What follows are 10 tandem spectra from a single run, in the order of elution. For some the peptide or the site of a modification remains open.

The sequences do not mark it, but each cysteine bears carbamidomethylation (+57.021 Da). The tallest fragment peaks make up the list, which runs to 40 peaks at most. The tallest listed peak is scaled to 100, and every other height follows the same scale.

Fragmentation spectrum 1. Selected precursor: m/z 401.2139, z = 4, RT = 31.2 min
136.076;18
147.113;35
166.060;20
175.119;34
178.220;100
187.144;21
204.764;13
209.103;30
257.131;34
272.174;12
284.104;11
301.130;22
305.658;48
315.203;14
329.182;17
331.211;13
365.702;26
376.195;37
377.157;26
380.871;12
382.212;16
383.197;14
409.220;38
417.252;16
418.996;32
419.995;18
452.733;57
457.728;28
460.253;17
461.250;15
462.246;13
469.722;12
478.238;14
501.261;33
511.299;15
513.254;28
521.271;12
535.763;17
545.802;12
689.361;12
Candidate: unknown
Observed mass: 1600.826 Da

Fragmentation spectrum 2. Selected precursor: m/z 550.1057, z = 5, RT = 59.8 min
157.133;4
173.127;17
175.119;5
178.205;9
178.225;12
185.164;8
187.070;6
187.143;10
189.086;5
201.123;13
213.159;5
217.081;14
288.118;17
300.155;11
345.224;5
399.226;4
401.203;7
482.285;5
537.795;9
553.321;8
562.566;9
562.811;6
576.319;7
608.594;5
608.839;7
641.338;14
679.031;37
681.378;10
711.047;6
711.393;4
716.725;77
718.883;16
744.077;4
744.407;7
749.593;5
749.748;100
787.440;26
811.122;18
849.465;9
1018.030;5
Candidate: VTDAIVLLDREQGGKDK(+114.04)LQAHGIR
Confidence in the match: strong, 85%
Close rivals: VTDAIVLLDREQGGK(+114.04)DKLQAHGIR (very weak, 15%)
Calculated monoisotopic mass: 2745.4886 Da
Intensity explained: 78%
Protein: Uridine 5'-monophosphate synthase (UMPS, P11172)
Organism: Homo sapiens
Observed mass: 2745.492 Da
Peak assignments, assuming the first:
m/z 173.13: a2
m/z 175.12: y1
m/z 185.16: internal IV-CO
m/z 187.07: internal DA
m/z 189.09: internal TD-CO
m/z 201.12: b2
m/z 213.16: internal IV
m/z 217.08: internal TD
m/z 288.12: internal TDA
m/z 300.16: internal DAI
m/z 345.22: y3
m/z 399.23: internal DAIV
m/z 401.20: internal TDAI
m/z 482.29: y4
m/z 553.32: y5
m/z 576.32: y9^2+
m/z 641.34: y16^3+
m/z 679.03: y17^3+
m/z 681.38: y6
m/z 716.73: y18^3+
m/z 749.75: y19^3+
m/z 787.44: y20^3+
m/z 811.12: y21^3+
m/z 849.47: y22^3+

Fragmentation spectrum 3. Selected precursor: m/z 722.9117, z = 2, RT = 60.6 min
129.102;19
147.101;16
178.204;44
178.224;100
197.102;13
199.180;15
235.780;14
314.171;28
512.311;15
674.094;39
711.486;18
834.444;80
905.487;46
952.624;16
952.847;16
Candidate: VVDLLAPYAK(+114.04)GGK
Confidence in the match: strong, 85%
Calculated monoisotopic mass: 1443.8086 Da
Intensity explained: 36%
Protein: ATP synthase F(1) complex subunit beta, mitochondrial (ATP5F1B, P06576)
Organism: Homo sapiens
Observed mass: 1443.809 Da
Peak assignments:
m/z 129.10: y1-H2O
m/z 314.17: b3
m/z 834.44: y7
m/z 905.49: y8

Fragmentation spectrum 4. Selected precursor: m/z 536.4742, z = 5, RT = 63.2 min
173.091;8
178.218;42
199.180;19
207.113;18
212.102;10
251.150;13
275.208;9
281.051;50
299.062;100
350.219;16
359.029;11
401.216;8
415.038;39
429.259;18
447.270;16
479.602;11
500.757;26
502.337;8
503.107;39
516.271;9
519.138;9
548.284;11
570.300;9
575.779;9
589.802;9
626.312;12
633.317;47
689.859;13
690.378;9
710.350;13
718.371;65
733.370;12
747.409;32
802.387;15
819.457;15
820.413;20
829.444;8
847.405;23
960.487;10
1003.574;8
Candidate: IHVYGYSMAYGPAQHAISTEK(+114.04)IK
Confidence in the match: strong, 85%
Close rivals: IHVYGYSMAYGPAQHAISTEKIK(+114.04) (very weak, 5%)
Calculated monoisotopic mass: 2677.3323 Da
Intensity explained: 20%
Protein: 14 kDa phosphohistidine phosphatase (PHPT1, Q9NRX4)
Organism: Homo sapiens
Observed mass: 2677.335 Da
Peak assignments, assuming the first:
m/z 251.15: b2
m/z 350.22: b3
m/z 479.60: y12^3+
m/z 502.34: y3
m/z 570.30: b5
m/z 733.37: b6
m/z 747.41: y13^2+
m/z 802.39: b7-H2O
m/z 819.46: y6
m/z 820.41: b7
m/z 1003.57: y8

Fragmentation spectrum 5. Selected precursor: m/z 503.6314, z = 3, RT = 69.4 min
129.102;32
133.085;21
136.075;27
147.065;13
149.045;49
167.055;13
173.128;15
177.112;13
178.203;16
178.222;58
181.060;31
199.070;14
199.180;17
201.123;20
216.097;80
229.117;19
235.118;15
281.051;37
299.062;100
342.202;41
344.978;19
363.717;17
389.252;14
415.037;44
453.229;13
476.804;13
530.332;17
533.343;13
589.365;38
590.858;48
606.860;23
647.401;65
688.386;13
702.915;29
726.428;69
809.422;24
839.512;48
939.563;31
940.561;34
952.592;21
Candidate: SQLDIIIHSLK(+114.04)K
Confidence in the match: moderate, 75%
Close rivals: SQLDIIIHSLKK(+114.04) (very weak, 25%)
Protein: X-ray repair cross-complementing protein 5 (XRCC5, P13010)
Organism: Homo sapiens
Observed mass: 1507.872 Da
Peak assignments, assuming the first:
m/z 129.10: y1-H2O
m/z 199.07: b2-NH3
m/z 216.10: b2
m/z 342.20: internal LDI
m/z 363.72: y5^2+
m/z 389.25: y2
m/z 476.80: y7^2+
m/z 533.34: y8^2+
m/z 589.37: y4
m/z 590.86: y9^2+
m/z 647.40: y10^2+
m/z 702.92: y11-NH3^2+
m/z 726.43: y5
m/z 839.51: y6
m/z 952.59: y7

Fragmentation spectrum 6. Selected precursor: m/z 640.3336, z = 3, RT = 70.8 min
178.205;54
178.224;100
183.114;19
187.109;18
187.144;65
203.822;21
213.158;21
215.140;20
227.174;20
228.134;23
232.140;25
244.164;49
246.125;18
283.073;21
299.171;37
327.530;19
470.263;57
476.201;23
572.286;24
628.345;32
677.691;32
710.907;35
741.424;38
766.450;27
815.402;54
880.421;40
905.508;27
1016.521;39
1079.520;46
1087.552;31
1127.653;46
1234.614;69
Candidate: K(+114.04)GINTLVTYDMVPEPK
Confidence in the match: strong, 85%
Calculated monoisotopic mass: 1917.9870 Da
Intensity explained: 26%
Protein: Cytochrome c oxidase subunit 5A, mitochondrial (COX5A, P20674)
Organism: Homo sapiens
Observed mass: 1917.979 Da
Peak assignments:
m/z 187.11: y3^2+
m/z 244.16: y2
m/z 470.26: y4
m/z 628.35: b5
m/z 741.42: b6
m/z 815.40: y7
m/z 1079.52: y9

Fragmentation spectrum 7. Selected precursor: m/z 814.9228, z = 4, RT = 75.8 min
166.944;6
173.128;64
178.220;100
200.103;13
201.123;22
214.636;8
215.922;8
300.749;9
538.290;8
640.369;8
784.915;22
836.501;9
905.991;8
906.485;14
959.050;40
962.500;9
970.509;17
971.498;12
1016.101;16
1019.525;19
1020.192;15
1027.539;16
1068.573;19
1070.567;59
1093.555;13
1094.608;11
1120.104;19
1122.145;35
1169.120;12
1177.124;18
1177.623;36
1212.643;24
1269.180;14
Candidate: SIFGEDALANVSIEK(+114.04)PIHQGPDAAVTGHIR
Confidence in the match: strong, 90%
Calculated monoisotopic mass: 3255.6636 Da
Intensity explained: 49%
Protein: Coatomer subunit beta (COPB1, P53618)
Organism: Homo sapiens
Observed mass: 3255.662 Da
Peak assignments:
m/z 173.13: a2
m/z 201.12: b2
m/z 538.29: y11-H2O^2+
m/z 784.92: y15^2+
m/z 905.99: y16^2+
m/z 906.49: y16^2+ iso1
m/z 970.51: y17^2+
m/z 1019.53: y28^3+
m/z 1070.57: y19^2+
m/z 1120.10: y20^2+
m/z 1177.12: y21^2+
m/z 1177.62: y21^2+ iso1
m/z 1212.64: y22^2+
m/z 1269.18: y23^2+

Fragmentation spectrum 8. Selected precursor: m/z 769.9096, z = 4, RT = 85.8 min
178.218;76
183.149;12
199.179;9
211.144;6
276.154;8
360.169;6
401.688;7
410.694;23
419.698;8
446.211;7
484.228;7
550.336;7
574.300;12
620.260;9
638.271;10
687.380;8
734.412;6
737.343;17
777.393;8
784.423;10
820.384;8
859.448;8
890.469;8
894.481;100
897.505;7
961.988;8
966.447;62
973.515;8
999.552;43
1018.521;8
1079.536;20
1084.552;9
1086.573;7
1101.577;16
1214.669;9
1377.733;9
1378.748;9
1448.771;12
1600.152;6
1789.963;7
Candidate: MHGGGPTVTAGLPLPK(+114.04)AYIQENLELVEK
Confidence in the match: strong, 90%
Calculated monoisotopic mass: 3075.6063 Da
Intensity explained: 71%
Protein: C-1-tetrahydrofolate synthase, cytoplasmic (MTHFD1, P11586)
Organism: Homo sapiens
Observed mass: 3075.609 Da
Peak assignments:
m/z 183.15: internal LP-CO
m/z 211.14: internal LP
m/z 276.15: y2
m/z 360.17: b8-H2O^2+
m/z 410.69: b9-H2O^2+
m/z 419.70: b9^2+
m/z 446.21: b10-H2O^2+
m/z 550.34: internal PLPK(+114.04)
m/z 574.30: internal PK(+114.04)AY
m/z 620.26: b7-H2O
m/z 638.27: b7
m/z 687.38: internal PK(+114.04)AYI
m/z 737.34: b8
m/z 820.38: b9-H2O
m/z 894.48: y14^2+
m/z 966.45: b11
m/z 973.52: y8
m/z 999.55: y16^2+
m/z 1079.54: b12
m/z 1084.55: y9-NH3
m/z 1101.58: y9
m/z 1214.67: y10
m/z 1377.73: y11
m/z 1378.75: y11 iso1
m/z 1448.77: y12

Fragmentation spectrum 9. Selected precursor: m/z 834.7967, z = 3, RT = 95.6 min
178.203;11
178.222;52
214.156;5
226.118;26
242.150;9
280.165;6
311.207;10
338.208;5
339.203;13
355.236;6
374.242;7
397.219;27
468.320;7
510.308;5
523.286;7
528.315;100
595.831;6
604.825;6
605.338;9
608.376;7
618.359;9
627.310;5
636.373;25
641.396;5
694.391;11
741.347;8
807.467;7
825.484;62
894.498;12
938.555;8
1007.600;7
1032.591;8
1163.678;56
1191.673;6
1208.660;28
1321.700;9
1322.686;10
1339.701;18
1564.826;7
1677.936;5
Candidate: QILLGPNTGLSGGMPGALPSLPGK(+114.04)I
Confidence in the match: very strong, 99%
Calculated monoisotopic mass: 2501.3676 Da
Intensity explained: 72%
Protein: Mitochondrial import receptor subunit TOM22 homolog (TOMM22, Q9NS69)
Organism: Homo sapiens
Observed mass: 2501.368 Da
Peak assignments:
m/z 214.16: a2
m/z 226.12: internal PGA
m/z 242.15: b2
m/z 338.21: b3-NH3
m/z 339.20: internal PGAL
m/z 355.24: b3
m/z 374.24: y2
m/z 397.22: internal PGK(+114.04)
m/z 468.32: b4
m/z 523.29: internal PGALPS
m/z 528.32: y4
m/z 641.40: y5
m/z 694.39: internal PSLPGK(+114.04)
m/z 807.47: y7-H2O
m/z 825.48: y7
m/z 894.50: b9
m/z 938.56: y8
m/z 1007.60: b10
m/z 1163.68: y11
m/z 1208.66: b13
m/z 1321.70: b14-H2O
m/z 1322.69: b14-NH3
m/z 1339.70: b14
m/z 1564.83: b17

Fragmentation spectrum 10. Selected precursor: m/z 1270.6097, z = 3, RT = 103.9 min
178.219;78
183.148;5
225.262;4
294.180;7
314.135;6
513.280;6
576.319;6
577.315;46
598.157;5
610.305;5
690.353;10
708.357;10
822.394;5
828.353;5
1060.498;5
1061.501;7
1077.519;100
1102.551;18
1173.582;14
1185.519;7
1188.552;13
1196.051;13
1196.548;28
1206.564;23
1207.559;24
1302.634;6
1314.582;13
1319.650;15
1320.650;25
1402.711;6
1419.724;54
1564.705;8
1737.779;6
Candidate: K(+114.04)IGYNPDTVAFVPISGWNGDNMLEPSANMPWFK
Confidence in the match: strong, 90%
Calculated monoisotopic mass: 3808.8018 Da
Intensity explained: 77%
Observed mass: 3808.807 Da
Peak assignments:
m/z 294.18: y2
m/z 314.14: internal PDT
m/z 576.32: b4
m/z 577.32: y4
m/z 690.35: b5
m/z 708.36: y5
m/z 822.39: y6
m/z 1060.50: y9-NH3
m/z 1061.50: y9-NH3 iso1
m/z 1077.52: y9
m/z 1102.55: b9
m/z 1173.58: b10
m/z 1188.55: y10-H2O
m/z 1196.05: y21^2+
m/z 1196.55: y21^2+ iso1
m/z 1206.56: y10
m/z 1207.56: y10 iso1
m/z 1302.63: b23^2+
m/z 1319.65: y11
m/z 1320.65: b11
m/z 1402.71: b12-NH3
m/z 1419.72: b12
m/z 1564.71: y13

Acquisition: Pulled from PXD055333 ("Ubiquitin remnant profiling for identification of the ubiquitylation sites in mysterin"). Source species: Homo sapiens. Recorded for this sample: strain: HEK293T; material: cells; genotype: mysterin RING finger mutant (H4014N) overexpression; extract: K-ε-GG ubiquitin remnant peptide enrichment. The proteins had been digested by trypsin. Instrument = Orbitrap Fusion Lumos; fragmentation = HCD.